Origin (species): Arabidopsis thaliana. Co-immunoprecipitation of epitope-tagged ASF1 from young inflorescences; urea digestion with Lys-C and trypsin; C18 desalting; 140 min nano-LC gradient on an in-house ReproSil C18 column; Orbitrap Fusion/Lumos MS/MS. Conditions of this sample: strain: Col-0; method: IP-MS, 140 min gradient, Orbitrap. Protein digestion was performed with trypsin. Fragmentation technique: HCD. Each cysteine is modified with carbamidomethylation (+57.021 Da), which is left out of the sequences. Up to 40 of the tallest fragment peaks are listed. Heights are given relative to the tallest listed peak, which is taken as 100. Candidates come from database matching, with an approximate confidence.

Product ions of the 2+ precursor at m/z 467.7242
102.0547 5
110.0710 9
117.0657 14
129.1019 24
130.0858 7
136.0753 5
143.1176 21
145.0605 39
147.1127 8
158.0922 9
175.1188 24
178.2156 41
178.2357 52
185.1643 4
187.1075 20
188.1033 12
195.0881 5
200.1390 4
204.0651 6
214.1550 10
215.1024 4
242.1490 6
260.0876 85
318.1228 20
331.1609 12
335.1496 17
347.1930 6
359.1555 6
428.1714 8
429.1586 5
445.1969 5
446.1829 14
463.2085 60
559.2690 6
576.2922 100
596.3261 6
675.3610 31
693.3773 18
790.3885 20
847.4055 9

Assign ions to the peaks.
ion	m/z
y4	576.2922
b3	260.0876
y3	463.2085
b2	145.0605
y5	675.3610
y1	175.1188
y6	790.3885
internal DV-28	187.1075
y2-17	318.1228
y2	335.1496
a2	117.0657
y3-17	446.1829
a4	331.1609
internal IQ-28	214.1550
y7	847.4055
y1-17	158.0922
internal IQ	242.1490
b4	359.1555
y4-17	559.2690
y3-18	445.1969
internal DV	215.1024

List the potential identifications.
SGDVIQCR, probability 99%

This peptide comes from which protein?
DNA-directed RNA polymerases II, IV and V subunit 12 (NRPB12, Q9FLM8), residues 23 to 30.

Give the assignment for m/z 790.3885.
Peak m/z 790.3885 -> y6: the last 6 residues (DVIQCR), charge 1+.

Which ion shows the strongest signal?
The peak at m/z 576.2922 comes from y4, that is, the last 4 residues (IQCR), charge 1+.

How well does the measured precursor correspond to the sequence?
Calc. m/z 467.7242, error 0.0 ppm.